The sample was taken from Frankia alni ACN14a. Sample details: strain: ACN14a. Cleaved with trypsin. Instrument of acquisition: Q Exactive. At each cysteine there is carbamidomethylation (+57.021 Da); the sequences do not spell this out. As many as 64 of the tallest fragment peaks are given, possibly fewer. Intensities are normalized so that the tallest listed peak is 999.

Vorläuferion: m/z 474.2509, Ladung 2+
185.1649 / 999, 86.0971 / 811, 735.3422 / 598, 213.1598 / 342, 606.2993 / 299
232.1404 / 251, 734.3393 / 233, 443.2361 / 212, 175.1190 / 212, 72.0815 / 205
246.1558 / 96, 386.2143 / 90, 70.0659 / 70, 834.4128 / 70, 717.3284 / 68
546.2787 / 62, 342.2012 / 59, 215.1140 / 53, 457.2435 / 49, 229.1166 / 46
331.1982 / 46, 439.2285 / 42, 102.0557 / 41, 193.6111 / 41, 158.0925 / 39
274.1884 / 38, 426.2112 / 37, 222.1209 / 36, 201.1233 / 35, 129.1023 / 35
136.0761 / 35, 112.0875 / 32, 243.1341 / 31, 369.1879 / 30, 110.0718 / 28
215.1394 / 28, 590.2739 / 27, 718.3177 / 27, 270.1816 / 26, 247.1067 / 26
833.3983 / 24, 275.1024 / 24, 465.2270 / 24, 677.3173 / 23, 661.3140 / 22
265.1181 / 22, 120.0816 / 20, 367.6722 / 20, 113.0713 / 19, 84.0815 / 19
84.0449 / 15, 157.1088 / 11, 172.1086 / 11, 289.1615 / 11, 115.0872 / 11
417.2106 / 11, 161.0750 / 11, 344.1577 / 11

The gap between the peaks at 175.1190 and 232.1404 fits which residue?
The gap comes to 57.0214. The residue that fits is glycine (G), residue mass 57.0215.

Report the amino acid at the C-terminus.
R, arginine.

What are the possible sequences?
IVEYGPGGR
Conf.: confident, 99%

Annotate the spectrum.
imm P = 70.0659; imm V = 72.0815; imm E-H2O = 84.0449; imm L/I = 86.0971; imm E = 102.0557; imm R-NH3 = 112.0875; imm Y = 136.0761; y1-H2O = 157.1088; y1-NH3 = 158.0925; y1 = 175.1190; a2 = 185.1649; y4^2+ = 193.6111; internal VE-CO = 201.1233; b2 = 213.1598; y2-NH3 = 215.1140; y5^2+ = 222.1209; internal VE = 229.1166; y2 = 232.1404; y3 = 289.1615; b3 = 342.2012; y4-NH3 = 369.1879; y4 = 386.2143; y5-NH3 = 426.2112; y5 = 443.2361; y6 = 606.2993; y7-H2O = 717.3284; y7-NH3 = 718.3177; y7 = 735.3422; y8 = 834.4128

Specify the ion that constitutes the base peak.
You are looking at a2 at m/z 185.1649, which corresponds to the first 2 residues (IV), charge 1+, minus CO.